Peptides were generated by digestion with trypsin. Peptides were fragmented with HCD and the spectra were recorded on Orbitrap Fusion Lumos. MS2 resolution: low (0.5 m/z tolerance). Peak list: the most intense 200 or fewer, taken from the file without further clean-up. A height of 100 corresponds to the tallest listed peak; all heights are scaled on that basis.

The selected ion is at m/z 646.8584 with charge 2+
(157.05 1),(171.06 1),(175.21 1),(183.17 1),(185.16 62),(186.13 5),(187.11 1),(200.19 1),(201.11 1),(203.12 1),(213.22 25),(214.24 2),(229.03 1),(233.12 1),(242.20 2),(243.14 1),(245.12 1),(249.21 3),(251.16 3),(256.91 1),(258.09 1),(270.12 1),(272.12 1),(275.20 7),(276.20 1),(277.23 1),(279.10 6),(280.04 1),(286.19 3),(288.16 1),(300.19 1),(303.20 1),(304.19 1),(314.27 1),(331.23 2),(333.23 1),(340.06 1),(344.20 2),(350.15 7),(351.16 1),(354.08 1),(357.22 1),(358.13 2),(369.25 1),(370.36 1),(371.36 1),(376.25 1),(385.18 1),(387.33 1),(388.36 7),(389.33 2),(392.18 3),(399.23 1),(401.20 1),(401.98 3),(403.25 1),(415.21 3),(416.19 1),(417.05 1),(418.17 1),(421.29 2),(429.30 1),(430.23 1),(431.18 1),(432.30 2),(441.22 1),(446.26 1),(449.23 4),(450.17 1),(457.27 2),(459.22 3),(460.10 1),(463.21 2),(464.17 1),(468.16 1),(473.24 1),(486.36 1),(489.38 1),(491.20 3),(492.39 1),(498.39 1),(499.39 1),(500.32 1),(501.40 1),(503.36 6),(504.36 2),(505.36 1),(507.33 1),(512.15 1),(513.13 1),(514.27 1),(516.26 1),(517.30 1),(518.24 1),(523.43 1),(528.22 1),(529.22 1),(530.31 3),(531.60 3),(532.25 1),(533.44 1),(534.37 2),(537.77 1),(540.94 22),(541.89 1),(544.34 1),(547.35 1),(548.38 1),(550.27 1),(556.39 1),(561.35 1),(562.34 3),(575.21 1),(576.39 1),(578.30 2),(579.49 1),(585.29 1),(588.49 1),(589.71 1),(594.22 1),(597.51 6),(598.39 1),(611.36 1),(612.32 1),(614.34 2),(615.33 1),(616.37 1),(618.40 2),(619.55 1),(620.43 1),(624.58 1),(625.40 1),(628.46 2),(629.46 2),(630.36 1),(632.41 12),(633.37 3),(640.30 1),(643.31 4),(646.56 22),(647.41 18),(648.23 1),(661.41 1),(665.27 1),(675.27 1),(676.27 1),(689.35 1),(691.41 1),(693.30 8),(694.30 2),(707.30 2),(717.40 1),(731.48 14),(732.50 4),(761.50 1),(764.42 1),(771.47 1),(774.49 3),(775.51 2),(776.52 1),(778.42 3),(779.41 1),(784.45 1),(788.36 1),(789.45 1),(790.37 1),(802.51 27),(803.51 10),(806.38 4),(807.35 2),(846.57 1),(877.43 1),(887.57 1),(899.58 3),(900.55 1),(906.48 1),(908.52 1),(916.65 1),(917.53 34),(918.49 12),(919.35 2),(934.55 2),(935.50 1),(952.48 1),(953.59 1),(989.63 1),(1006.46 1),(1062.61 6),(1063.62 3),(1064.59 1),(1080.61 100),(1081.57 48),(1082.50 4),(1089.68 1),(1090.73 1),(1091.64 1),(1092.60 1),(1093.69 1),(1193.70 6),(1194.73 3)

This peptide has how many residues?
Its length is 11 residues.

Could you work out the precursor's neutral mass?
1291.702 Da, calculated as (m/z − 1.00728) × 2.

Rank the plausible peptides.
VIYDAVEDIKK - very strong

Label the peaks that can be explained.
y2 = 275.20; y3 = 388.36; y4 = 503.36; y5 = 632.41; y6 = 731.48; y7 = 802.51; y8 = 917.53; y9 = 1080.61; y9++ = 540.94; y10 = 1193.70; y10++ = 597.51; b2 = 213.22; b4 = 491.20; b5 = 562.34; y8-H2O = 899.58; y9-H2O = 1062.61; b6-H2O = 643.31; a2 = 185.16; a5 = 534.37; y3 M+1 = 389.33; b4 M+1 = 492.39; y4 M+1 = 504.36; y6 M+1 = 732.50; y7 M+1 = 803.51; y8-H2O M+1 = 900.55; y8 M+1 = 918.49; y9 M+1 = 1081.57; y10 M+1 = 1194.73

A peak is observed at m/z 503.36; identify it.
That's y4 at m/z 503.36, in other words the last 4 residues (DIKK), charge 1+.

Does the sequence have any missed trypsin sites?
1, on the C-terminal side of K10.

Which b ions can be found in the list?
b2, b4 and b5.

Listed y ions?
y2, y3, y4, y5, y6, y7, y8, y9 and y10.